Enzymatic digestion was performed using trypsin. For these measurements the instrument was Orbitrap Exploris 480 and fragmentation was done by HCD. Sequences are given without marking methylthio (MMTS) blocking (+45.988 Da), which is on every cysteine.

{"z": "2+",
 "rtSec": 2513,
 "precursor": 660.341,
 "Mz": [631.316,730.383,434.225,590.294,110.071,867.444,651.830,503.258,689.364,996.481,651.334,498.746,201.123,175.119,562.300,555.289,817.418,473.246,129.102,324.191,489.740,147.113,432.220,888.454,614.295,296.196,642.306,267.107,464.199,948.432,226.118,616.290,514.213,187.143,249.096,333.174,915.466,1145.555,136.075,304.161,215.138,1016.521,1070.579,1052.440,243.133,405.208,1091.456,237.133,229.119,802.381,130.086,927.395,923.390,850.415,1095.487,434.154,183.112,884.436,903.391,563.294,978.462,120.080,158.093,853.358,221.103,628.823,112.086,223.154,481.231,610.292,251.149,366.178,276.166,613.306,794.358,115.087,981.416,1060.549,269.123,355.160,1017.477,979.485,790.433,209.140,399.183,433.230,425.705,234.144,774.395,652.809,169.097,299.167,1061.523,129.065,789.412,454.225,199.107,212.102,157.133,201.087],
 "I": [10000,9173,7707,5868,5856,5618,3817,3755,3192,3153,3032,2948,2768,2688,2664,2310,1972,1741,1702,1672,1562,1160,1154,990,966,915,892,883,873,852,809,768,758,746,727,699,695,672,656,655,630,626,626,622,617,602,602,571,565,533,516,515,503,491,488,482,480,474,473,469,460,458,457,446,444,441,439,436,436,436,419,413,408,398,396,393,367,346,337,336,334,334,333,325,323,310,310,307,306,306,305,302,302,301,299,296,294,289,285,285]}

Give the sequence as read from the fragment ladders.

Neutral precursor mass: 1318.667 Da, from m/z 660.341 at charge 2+.

y series, read from the C-terminus, beginning at water plus a proton (19.018):
y1 175.119: +156.101 = R
y2 304.161: +129.042 = E
y3 432.220: +128.059 = Q
y4 503.258: +71.038 = A
y5 631.316: +128.058 = Q
y6 730.383: +99.067 = V
y7 867.444: +137.061 = H
y8 996.481: +129.037 = E
What remains between the final y ion and the whole peptide (MH+)? 323.19 = residues left unassigned

b series, read from the N-terminus, starting from a proton (1.007):
b ion 324.191: +323.184 = residues left unassigned
b ion 590.294: +266.103 = maybe E + H; order not shown
b ion 689.364: +99.070 = V
b ion 817.418: +128.054 = Q
b ion 888.454: +71.036 = A
b ion 1016.521: +128.067 = Q
b ion 1145.555: +129.034 = E
Last b ion to whole peptide (MH+, less water): 156.11 = R

Result: <323.184>EHVQAQER, incomplete where a mass is shown.

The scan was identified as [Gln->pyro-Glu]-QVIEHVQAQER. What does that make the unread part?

[Gln->pyro-Glu]-QVI accounts for the 323.184 gap (calc. 323.185).
The whole peptide comes to 1318.663 Da, against 1318.667 measured.

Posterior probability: 99%
Assigned peaks: 175.119 [y(1)]; 304.161 [y(2)]; 432.220 [y(3)]; 503.258 [y(4)]; 631.316 [y(5)]; 730.383 [y(6)]; 867.444 [y(7)]; 434.225 [y(7)^2+]; 996.481 [y(8)]; 498.746 [y(8)^2+]; 555.289 [y(9)^2+]; 324.191 [b(3)]; 590.294 [b(5)]; 689.364 [b(6)]; 817.418 [b(7)]; 888.454 [b(8)]; 1016.521 [b(9)]; 1145.555 [b(10)]; 158.093 [y(1)-17]; 613.306 [y(5)-18]; 614.295 [y(5)-17]; 850.415 [y(7)-17]; 489.740 [y(8)-18^2+]; 183.112 [a(2)]; 296.196 [a(3)]; 562.300 [a(5)]; 651.334 [p-18^2+]; 651.830 [p-17^2+]; 209.140 [internal HV-28]; 215.138 [internal IE-28]; 237.133 [internal HV]; 243.133 [internal IE]; 249.096 [internal EH-18]; 267.107 [internal EH]; 366.178 [internal EHV]; 110.071 [H immonium]; 112.086 [R-17 immonium]